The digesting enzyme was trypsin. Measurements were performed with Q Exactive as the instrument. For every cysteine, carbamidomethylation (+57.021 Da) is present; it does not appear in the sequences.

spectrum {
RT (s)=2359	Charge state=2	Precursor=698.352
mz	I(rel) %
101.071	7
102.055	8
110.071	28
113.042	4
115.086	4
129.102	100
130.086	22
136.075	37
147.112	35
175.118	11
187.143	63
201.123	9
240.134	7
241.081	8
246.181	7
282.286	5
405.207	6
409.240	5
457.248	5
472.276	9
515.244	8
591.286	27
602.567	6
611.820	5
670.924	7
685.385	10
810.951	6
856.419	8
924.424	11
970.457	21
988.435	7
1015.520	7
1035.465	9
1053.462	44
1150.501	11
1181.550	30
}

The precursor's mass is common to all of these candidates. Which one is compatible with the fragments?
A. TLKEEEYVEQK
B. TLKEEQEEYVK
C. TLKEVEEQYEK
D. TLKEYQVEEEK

Option B. Series b and y, matched ions: 6 for A, 8 for B, 6 for C and 6 for D.

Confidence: high
Interpreted peaks: 147.112 y_1; 246.181 y_2; 409.240 y_3; 924.424 y_7; 1053.462 y_8; 1181.550 y_9; 591.286 y_9 2+; 472.276 b_4; 1150.501 b_9; 129.102 y_1-H2O; 130.086 y_1-NH3; 1035.465 y_8-H2O; 187.143 a_2; 515.244 int KEEQ; 101.071 imm(Q); 102.055 imm(E); 136.075 imm(Y)